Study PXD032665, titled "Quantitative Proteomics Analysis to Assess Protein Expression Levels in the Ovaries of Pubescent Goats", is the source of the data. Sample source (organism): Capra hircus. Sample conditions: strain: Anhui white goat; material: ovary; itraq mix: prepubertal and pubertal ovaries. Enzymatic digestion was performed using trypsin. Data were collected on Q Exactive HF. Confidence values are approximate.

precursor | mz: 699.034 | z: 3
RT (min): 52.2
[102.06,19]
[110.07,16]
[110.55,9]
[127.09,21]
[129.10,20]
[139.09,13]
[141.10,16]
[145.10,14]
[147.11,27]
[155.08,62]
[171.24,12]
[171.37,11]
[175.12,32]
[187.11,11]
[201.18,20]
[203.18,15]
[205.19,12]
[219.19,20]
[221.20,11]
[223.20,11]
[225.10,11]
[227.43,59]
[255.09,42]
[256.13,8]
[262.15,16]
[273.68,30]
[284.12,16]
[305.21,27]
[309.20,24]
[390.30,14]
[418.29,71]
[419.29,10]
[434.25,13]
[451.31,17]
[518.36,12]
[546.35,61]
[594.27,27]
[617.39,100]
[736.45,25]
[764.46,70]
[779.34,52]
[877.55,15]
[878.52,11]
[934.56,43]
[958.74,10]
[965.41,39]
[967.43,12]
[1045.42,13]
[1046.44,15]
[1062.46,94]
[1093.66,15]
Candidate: (+304.21)-LQAFLGVPGEGQGC(+71.04)TSR (moderate, 70%)
Annotation: [(175.12, "y1"), (262.15, "y2"), (594.27, "y5"), (779.34, "y7"), (965.41, "y9"), (1062.46, "y10"), (418.29, "b1"), (546.35, "b2"), (617.39, "b3"), (764.46, "b4"), (877.55, "b5"), (934.56, "b6"), (1045.42, "y10-NH3"), (390.30, "a1"), (518.36, "a2"), (127.09, "int. PG-CO"), (155.08, "int. PG"), (284.12, "int. PGE"), (102.06, "imm E"), (305.21, "cleaved tag")]